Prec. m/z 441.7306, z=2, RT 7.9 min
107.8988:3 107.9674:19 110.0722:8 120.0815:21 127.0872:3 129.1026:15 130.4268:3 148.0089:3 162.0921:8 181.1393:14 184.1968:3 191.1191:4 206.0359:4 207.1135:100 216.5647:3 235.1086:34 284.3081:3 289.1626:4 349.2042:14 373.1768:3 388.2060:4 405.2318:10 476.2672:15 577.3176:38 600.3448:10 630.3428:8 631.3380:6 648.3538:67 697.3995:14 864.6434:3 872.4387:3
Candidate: SFATASHR(+6)
Certainty: 99%
Competing matches: none in contention
Molecular formula: C31[13C]6H57N13O12; Matched intensity: 72%; Bond coverage: 5 of 7; Protein: Bcl-2-associated transcription factor 1 (BCLAF1, Q9NYF8); Position in protein: 422-429; Species: Homo sapiens
Assignments:
ion	m/z
immonium H	110.0722
immonium F	120.0815
y(1)	181.1393
a(2)	207.1135
b(2)	235.1086
y(5)^2	289.1626
y(3)-NH3	388.2060
y(3)	405.2318
y(4)	476.2672
y(5)	577.3176
y(6)-H2O	630.3428
y(6)	648.3538

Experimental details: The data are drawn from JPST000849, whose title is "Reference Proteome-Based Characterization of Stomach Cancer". The material is from Homo sapiens. Sample details: strain: MKN-74; material: cells; health: stomach cancer; fraction: fraction 7. Proteolysis: trypsin. Run on Q Exactive, fragmented with HCD.